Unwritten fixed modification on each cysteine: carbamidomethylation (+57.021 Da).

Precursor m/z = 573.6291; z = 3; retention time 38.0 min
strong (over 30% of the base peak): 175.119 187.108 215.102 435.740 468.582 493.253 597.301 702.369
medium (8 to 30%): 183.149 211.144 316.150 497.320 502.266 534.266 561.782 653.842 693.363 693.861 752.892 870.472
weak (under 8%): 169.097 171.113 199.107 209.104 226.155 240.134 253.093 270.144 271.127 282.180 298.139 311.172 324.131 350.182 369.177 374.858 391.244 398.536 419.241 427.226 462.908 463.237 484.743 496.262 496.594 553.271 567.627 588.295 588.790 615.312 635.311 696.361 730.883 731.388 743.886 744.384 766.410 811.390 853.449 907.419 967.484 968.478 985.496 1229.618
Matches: {"DVTPIAHN[+0.9840]GCRPPKR": "99%"}
Formula: C72H119N25O22S
Calculated mass: 1717.8682 Da
Error: -1.6 ppm
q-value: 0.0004
Protein: Small ribosomal subunit protein uS11 (rpsK, Q5LW33)
Residues: 113-127
Organism: Ruegeria pomeroyi
Order taken from the database: D1-V2, G9-R11, P12-K14
What each peak is:
187.11  a2
702.37  y12^2+
215.10  b2
468.58  y12^3+
597.30  y10^2+
493.25  y8^2+
435.74  y7^2+
175.12  y1
561.78  y9^2+
183.15  PI-CO internal
653.84  y11^2+
752.89  y13^2+
502.27  y13^3+
497.32  y4
870.47  y7
534.27  PIAHN[+0.9840] internal
693.86  y12-NH3^2+
316.15  b3
211.14  PI internal
968.48  y8-NH3
588.79  y10-NH3^2+
209.10  AH internal
484.74  y8-NH3^2+
282.18  PIA internal
171.11  TP-CO internal
553.27  y9-NH3^2+
419.24  PIAH internal
199.11  TP internal
985.50  y8
853.45  y7-NH3
324.13  AHN[+0.9840] internal
226.16  PK internal
744.38  y13-NH3^2+
298.14  b3-H2O
253.09  HN[+0.9840] internal
743.89  y13-H2O^2+
427.23  y7-NH3^2+
567.63  prec-H2O^3+

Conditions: The study's record names Alteromonas macleodii and Ruegeria pomeroyi DSS-3. Experimental condition: strain: DSS-3; material: cells; medium: acetate. Digestion enzyme: trypsin. Acquisition instrument: Orbitrap Fusion.